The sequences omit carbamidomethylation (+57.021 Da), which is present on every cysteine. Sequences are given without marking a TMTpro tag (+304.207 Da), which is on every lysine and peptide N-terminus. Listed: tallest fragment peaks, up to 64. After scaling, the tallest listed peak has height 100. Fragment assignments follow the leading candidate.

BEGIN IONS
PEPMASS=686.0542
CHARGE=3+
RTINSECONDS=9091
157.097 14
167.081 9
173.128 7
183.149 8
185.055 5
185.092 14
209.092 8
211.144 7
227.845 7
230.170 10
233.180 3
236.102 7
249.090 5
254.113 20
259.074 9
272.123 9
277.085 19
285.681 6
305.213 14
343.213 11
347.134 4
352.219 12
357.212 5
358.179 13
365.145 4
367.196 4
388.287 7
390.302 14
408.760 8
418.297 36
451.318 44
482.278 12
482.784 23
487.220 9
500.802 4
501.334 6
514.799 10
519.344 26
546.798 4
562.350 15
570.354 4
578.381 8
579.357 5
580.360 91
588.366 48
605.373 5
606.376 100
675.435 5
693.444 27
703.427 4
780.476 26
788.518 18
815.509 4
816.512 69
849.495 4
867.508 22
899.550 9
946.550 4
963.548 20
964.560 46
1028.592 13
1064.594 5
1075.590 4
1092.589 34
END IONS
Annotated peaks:
y(1)	451.318
y(2)	580.360
y(3)	693.444
y(4)	780.476
y(5)	867.508
y(6)	964.560
y(6)++	482.784
b(1)	418.297
b(2)	519.344
b(3)	606.376
b(4)	703.427
b(5)	816.512
b(6)	963.548
b(7)	1092.589
y(2)-H2O	562.350
y(3)-H2O	675.435
y(5)-H2O	849.495
y(6)-H2O	946.550
y(7)-H2O	1075.590
b(2)-H2O	501.334
b(3)-H2O	588.366
b(6)-CH4SO	899.550
b(7)-CH4SO	1028.592
a(1)	390.302
a(3)	578.381
a(5)	788.518
a(7)	1064.594
SP-CO internal	157.097
SP-H2O internal	167.081
PL-CO internal	183.149
SP internal	185.092
PL internal	211.144
M(ox)E-CO internal	249.090
PSS-H2O internal	254.113
M(ox)E-H2O internal	259.074
PSS internal	272.123
M(ox)E internal	277.085
PLM(ox) internal	358.179
PLM(ox)E internal	487.220
cleaved tag	305.213
Peptide matches:
1. ITSPLM(ox)EPSSIEK (confidence 99%)
PTMs: oxidation on M6
Elemental formula: C78[13C]14H156N16[15N]4O29S
Theoretical neutral mass: 2055.1419 Da
Share of listed intensity explained: 85%
Bond coverage: 12 of 12
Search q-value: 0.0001
Protein's organism: Homo sapiens

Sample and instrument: The sample derives from Homo sapiens. Conditions of this sample: method: TMTpro 18-plex, Orbitrap HCD MS2. Proteolytic enzyme: trypsin. Fragmentation used: HCD.